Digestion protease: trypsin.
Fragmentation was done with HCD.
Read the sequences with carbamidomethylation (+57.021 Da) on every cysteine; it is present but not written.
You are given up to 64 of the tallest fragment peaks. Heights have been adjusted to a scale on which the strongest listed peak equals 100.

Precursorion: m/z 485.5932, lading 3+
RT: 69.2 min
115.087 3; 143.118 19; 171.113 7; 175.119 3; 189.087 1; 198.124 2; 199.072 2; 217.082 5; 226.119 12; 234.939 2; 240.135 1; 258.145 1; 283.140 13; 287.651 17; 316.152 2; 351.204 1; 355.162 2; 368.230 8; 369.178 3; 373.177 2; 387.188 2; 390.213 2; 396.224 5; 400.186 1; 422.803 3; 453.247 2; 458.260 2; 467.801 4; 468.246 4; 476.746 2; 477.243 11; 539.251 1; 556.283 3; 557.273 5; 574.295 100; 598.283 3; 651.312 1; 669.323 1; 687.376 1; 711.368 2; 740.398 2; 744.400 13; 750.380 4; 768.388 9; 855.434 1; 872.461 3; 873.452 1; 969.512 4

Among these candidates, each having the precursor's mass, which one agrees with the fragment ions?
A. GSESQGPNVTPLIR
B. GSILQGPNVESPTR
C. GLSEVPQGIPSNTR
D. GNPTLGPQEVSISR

C, GLSEVPQGIPSNTR. Matches (b and y ions) = 1 for A, 2 for B, 14 for C and 1 for D.

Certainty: almost certain
Explained peaks:
mz,ion
574.295,y5
143.118,a2
287.651,y5++
283.140,internal PQG
744.400,y7
226.119,internal PQ
477.243,y4
768.388,b8
171.113,b2
396.224,internal PQGI
217.082,internal SE
557.273,y5-NH3
750.380,b8-H2O
969.512,y9
468.246,b5-H2O
175.119,y1
556.283,y5-H2O
872.461,y8
369.178,b4-H2O
740.398,a8
390.213,y3
316.152,internal SEV
476.746,y9-NH3++
198.124,internal PQ-CO
387.188,b4
199.072,internal SE-H2O
711.368,b7
240.135,b3-H2O
258.145,b3
687.376,y6
189.087,internal SE-CO
855.434,y8-NH3
400.186,internal PSNT